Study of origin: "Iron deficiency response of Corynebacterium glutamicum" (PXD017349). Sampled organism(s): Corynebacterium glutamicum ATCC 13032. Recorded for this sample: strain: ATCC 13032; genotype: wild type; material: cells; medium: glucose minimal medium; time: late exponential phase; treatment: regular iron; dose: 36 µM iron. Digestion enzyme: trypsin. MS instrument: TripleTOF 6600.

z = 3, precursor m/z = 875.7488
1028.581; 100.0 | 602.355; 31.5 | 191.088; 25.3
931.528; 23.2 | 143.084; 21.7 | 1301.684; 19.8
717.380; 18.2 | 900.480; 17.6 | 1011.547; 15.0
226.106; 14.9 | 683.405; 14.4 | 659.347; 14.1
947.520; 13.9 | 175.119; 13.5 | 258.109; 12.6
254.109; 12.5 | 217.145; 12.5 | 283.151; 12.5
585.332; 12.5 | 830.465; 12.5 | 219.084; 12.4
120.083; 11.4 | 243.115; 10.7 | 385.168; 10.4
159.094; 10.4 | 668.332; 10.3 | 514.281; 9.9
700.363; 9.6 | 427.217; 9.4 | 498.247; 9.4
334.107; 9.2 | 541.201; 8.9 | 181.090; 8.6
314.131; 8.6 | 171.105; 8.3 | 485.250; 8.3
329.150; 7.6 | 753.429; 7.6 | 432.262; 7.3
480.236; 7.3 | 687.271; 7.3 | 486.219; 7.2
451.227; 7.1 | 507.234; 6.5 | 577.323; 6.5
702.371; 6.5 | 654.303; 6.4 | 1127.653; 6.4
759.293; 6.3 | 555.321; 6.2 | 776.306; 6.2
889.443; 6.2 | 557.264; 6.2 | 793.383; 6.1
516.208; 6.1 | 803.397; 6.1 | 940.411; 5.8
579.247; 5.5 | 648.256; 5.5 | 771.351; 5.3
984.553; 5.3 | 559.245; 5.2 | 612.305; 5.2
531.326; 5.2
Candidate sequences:
* SMDSLNQFGTQDSSVPTLDAVREK	0.99
Modifications: none
Precursor error: -5.4 ppm
Share of listed intensity explained: 47%
Backbone bonds with an ion: 12 of 23
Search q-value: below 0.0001
Taxon: Corynebacterium glutamicum
Ion assignments:
1028.581; 100.0 [y9] | 602.355; 31.5 [y5] | 191.088; 25.3 [a2]
931.528; 23.2 [y8] | 143.084; 21.7 [?] | 1301.684; 19.8 [y12]
717.380; 18.2 [y6] | 900.480; 17.6 [?] | 1011.547; 15.0 [y9-NH3]
226.106; 14.9 [?] | 683.405; 14.4 [?] | 659.347; 14.1 [?]
947.520; 13.9 [?] | 175.119; 13.5 [?] | 258.109; 12.6 [?]
254.109; 12.5 [?] | 217.145; 12.5 [?] | 283.151; 12.5 [?]
585.332; 12.5 [y5-NH3] | 830.465; 12.5 [y7] | 219.084; 12.4 [b2]
120.083; 11.4 [immonium F] | 243.115; 10.7 [?] | 385.168; 10.4 [?]
159.094; 10.4 [?] | 668.332; 10.3 [?] | 514.281; 9.9 [?]
700.363; 9.6 [y6-NH3] | 427.217; 9.4 [int. PTLD] | 498.247; 9.4 [?]
334.107; 9.2 [b3] | 541.201; 8.9 [?] | 181.090; 8.6 [?]
314.131; 8.6 [?] | 171.105; 8.3 [?] | 485.250; 8.3 [?]
329.150; 7.6 [?] | 753.429; 7.6 [?] | 432.262; 7.3 [y3]
480.236; 7.3 [?] | 687.271; 7.3 [?] | 486.219; 7.2 [?]
451.227; 7.1 [?] | 507.234; 6.5 [?] | 577.323; 6.5 [?]
702.371; 6.5 [?] | 654.303; 6.4 [?] | 1127.653; 6.4 [y10]
759.293; 6.3 [b7-NH3] | 555.321; 6.2 [y10-H2O²⁺] | 776.306; 6.2 [?]
889.443; 6.2 [?] | 557.264; 6.2 [?] | 793.383; 6.1 [?]
516.208; 6.1 [b5-H2O] | 803.397; 6.1 [?] | 940.411; 5.8 [?]
579.247; 5.5 [?] | 648.256; 5.5 [b6] | 771.351; 5.3 [?]
984.553; 5.3 [?] | 559.245; 5.2 [?] | 612.305; 5.2 [?]
531.326; 5.2 [y4]